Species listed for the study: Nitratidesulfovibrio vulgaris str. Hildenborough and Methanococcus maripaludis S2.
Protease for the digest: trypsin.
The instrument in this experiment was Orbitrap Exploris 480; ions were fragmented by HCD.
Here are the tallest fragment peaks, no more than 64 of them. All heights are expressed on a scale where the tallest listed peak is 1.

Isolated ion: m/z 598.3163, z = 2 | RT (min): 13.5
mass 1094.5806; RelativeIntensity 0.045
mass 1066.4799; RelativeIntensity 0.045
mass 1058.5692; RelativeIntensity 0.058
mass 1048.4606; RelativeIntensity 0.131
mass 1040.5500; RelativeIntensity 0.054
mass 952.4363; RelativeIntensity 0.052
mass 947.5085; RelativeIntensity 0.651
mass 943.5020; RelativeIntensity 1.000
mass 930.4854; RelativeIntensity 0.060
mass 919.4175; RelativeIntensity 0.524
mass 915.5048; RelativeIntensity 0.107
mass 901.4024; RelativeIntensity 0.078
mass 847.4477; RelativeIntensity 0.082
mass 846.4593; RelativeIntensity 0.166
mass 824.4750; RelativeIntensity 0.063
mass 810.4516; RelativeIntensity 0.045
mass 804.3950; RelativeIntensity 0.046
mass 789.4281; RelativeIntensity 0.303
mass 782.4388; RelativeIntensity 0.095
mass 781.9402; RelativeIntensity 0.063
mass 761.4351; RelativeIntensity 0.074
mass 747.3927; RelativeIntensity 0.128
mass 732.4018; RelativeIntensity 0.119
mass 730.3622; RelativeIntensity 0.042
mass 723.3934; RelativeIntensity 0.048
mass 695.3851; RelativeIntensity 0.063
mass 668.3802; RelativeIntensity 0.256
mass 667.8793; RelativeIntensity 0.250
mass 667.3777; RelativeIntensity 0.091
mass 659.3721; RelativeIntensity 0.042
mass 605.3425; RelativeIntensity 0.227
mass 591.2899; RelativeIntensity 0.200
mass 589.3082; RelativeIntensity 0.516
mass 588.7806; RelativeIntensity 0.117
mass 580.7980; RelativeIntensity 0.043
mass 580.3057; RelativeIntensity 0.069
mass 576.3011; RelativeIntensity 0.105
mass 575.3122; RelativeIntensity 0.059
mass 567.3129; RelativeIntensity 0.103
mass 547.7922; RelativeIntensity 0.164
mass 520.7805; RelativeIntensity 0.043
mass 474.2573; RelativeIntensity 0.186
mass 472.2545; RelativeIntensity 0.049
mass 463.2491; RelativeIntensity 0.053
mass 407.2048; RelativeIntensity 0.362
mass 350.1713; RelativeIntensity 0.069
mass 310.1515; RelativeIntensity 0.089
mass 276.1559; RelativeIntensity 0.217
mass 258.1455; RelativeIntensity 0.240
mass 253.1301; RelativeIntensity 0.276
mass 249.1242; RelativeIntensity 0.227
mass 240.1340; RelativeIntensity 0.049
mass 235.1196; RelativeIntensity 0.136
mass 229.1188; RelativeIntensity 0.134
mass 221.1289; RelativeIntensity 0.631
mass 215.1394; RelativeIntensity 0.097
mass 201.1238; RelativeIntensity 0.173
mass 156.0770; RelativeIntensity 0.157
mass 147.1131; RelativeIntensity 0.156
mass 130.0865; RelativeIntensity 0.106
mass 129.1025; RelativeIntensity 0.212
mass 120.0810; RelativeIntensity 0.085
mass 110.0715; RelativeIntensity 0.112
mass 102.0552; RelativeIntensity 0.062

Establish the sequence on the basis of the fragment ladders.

The neutral mass of the precursor (m/z 598.3163, 2+) is 1194.618 Da.

y ladder, read from the C-terminal end, beginning with water plus a proton (19.018):
y1 156.0770: +137.0592 = H
y2 253.1301: +97.0531 = P
y3 310.1515: +57.0214 = G
y4 407.2048: +97.0533 = P
y6 591.2899: +184.0851 = a gap that could be P + S
y7 747.3927: +156.1028 = R
y8 846.4593: +99.0666 = V
y9 947.5085: +101.0492 = T
y10 1094.5806: +147.0721 = F
Delta (MH+ - last y): 101.04 = T

b ladder, read from the N-terminal end, beginning with a proton (1.007):
b2 249.1242: +248.1169 = a gap that could be F + T
b3 350.1713: +101.0471 = T
b5 605.3425: +255.1712 = a gap that could be R + V
b7 789.4281: +184.0856 = a gap that could be P + S
b9 943.5020: +154.0739 = a gap that could be G + P
b10 1040.5500: +97.0480 = P
End of the b ladder to MH+ - H2O: 137.06 = H

Partial sequence: TFTVR[gap 184.0856]PGPH.

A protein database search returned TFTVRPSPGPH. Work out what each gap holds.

PS accounts for the 184.0856 gap (calc. 184.085).
Its calculated mass is 1194.615 Da, and the precursor gives 1194.618.

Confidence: 0.99
Matched peaks:
156.0770	y1
253.1301	y2
310.1515	y3
407.2048	y4
591.2899	y6
747.3927	y7
846.4593	y8
947.5085	y9
474.2573	y9²⁺
1094.5806	y10
547.7922	y10²⁺
249.1242	b2
350.1713	b3
605.3425	b5
789.4281	b7
943.5020	b9
472.2545	b9²⁺
1040.5500	b10
520.7805	b10²⁺
235.1196	y2-H2O
730.3622	y7-NH3
930.4854	y9-NH3
463.2491	b9-H2O²⁺
221.1289	a2
761.4351	a7
915.5048	a9
589.3082	p-H2O²⁺
201.1238	int. TV
110.0715	imm H
120.0810	imm F